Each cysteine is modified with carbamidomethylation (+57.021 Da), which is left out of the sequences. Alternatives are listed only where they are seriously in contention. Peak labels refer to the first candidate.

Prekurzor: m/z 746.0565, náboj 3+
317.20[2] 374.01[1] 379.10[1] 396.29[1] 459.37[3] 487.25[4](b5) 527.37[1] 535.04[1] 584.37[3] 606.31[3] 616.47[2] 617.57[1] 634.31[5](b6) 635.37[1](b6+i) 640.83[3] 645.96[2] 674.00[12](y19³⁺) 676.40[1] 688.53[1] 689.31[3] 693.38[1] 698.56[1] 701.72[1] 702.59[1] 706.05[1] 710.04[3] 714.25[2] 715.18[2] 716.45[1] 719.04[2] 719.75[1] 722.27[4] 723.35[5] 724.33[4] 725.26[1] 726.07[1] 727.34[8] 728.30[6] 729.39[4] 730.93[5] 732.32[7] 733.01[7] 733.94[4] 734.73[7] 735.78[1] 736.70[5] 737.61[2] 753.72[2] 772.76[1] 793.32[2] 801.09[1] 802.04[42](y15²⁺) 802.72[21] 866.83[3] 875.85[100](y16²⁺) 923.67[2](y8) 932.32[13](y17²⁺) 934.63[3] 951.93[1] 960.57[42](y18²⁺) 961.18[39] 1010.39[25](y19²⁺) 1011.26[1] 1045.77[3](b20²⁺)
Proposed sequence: GCVGIFPEGGSHDRPSLLPIK, probability 99%
Calculated mass: 2235.1470 Da
Precursor mass error: +0.3 ppm
Bonds covered: 7 of 20
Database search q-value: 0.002
Source protein: Glycerol-3-phosphate O-acyltransferase 2 (GPT2, P36148)
Location: 253-273
Organism: Saccharomyces cerevisiae

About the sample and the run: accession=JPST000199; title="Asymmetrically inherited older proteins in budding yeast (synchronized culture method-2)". organism=Saccharomyces cerevisiae. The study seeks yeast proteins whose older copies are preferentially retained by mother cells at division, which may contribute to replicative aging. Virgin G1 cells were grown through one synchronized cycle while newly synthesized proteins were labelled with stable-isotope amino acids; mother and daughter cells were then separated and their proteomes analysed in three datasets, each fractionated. Sample details: run type: fraction series; material: mother cells; time: one synchronized cell cycle from virgin G1 cells; fraction: 16. Proteolysis: trypsin. The mass spectrometer was LTQ Orbitrap. Fragment tolerance: 0.5 m/z.